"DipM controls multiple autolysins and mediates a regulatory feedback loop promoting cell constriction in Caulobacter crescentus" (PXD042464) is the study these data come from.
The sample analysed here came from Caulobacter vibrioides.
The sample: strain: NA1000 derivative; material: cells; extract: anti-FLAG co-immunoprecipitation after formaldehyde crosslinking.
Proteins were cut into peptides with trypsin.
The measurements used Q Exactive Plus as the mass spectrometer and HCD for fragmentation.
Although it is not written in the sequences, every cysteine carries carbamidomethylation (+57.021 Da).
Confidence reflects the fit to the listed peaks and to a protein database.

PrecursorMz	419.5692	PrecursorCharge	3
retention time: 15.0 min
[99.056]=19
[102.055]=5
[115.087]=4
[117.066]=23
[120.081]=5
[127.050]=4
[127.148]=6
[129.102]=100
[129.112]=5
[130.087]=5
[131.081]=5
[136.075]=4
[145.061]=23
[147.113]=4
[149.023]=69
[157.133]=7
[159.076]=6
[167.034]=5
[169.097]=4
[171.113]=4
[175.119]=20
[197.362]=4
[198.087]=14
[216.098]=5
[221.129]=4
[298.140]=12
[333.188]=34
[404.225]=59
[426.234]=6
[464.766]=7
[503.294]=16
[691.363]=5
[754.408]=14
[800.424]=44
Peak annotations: 175.119 is y1+ +R, 333.188 is y3+ +SA, 404.225 is y4+ +A, 503.294 is y5+ +V, 800.424 is y8+ +PAE, 464.766 is y9++ +K, 145.061 is b2+ +GS, 216.098 is b3+ +A, 754.408 is b8+, 127.050 is b2-H2O+, 198.087 is b3-H2O+, 117.066 is a2+, 131.081 is int SA-CO, 159.076 is int SA, 169.097 is int PA, 171.113 is int VA, 298.140 is int PAE, 426.234 is int KPAE, 102.055 is imm. E, 129.112 is imm. R
Match: GSAIKPAEVASAR
Match probability: 99%
Formula: C53H93N17O18
Precursor error: -2.1 ppm
Backbone bonds with an ion: 8 of 12
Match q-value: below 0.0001
Protein match: Cytochrome c oxidase polypeptide II (CCNA_01144, A0A0H3C5Q4)